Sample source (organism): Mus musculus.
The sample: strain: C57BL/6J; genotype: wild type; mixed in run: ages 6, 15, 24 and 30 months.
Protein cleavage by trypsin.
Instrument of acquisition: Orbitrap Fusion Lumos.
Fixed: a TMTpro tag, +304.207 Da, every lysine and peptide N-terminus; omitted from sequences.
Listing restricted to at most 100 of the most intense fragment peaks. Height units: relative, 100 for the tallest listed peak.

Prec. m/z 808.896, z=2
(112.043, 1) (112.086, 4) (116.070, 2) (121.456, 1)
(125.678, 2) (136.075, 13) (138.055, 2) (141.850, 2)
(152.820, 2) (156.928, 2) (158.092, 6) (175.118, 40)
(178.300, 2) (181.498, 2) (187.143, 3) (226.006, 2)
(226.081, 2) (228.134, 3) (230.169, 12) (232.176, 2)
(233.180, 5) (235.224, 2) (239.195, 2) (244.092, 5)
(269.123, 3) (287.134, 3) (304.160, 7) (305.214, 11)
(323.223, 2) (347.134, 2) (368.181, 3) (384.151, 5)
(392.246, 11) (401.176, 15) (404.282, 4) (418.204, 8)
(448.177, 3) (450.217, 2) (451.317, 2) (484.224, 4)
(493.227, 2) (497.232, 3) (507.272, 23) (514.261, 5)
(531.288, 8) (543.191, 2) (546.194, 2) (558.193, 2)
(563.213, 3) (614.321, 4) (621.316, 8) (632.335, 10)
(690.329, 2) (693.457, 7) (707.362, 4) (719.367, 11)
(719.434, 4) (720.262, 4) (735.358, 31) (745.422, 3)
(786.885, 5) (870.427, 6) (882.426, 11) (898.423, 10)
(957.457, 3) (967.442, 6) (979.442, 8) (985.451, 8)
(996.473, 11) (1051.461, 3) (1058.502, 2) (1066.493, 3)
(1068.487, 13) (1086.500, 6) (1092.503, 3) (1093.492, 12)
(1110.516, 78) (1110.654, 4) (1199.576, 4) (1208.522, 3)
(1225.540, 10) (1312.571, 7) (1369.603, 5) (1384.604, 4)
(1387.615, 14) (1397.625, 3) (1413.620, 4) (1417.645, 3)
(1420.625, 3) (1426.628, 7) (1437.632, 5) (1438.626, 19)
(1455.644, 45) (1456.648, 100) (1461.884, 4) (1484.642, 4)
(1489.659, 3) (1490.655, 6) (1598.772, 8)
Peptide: SDNNYSTLNER
How sure: 99%
Mods: only the fixed ones; Chemical formula: C60[13C]7H106N18[15N]2O26; Explained intensity: 54%; Bond coverage: 10 of 10; Protein match: Isoform 2 of Catenin delta-1 (Ctnnd1, P30999-2); Protein positions: 873-883; Organism: Mus musculus; Precursor neutral mass: 1615.777 Da; Stretches of unproven order: none
Marked peaks: 112.086 (immonium R-NH3); 136.075 (immonium Y); 158.092 (y1-NH3); 175.118 (y1); 226.081 (internal-NE-H2O); 228.134 (internal-LN); 244.092 (internal-NE); 287.134 (y2-NH3); 304.160 (y2); 305.214 (cleaved tag); 392.246 (b1); 401.176 (y3-NH3); 418.204 (y3); 507.272 (b2); 514.261 (y4-NH3); 531.288 (y4); 614.321 (y5-H2O); 621.316 (b3); 632.335 (y5); 707.362 (a4); 719.367 (y6); 735.358 (b4); 870.427 (a5); 882.426 (y7); 898.423 (b5); 957.457 (a6); 967.442 (b6-H2O); 979.442 (y8-NH3); 985.451 (b6); 996.473 (y8); 1058.502 (a7); 1068.487 (b7-H2O); 1086.500 (b7); 1092.503 (y9-H2O); 1093.492 (y9-NH3); 1110.516 (y9); 1199.576 (b8); 1208.522 (y10-NH3); 1225.540 (y10)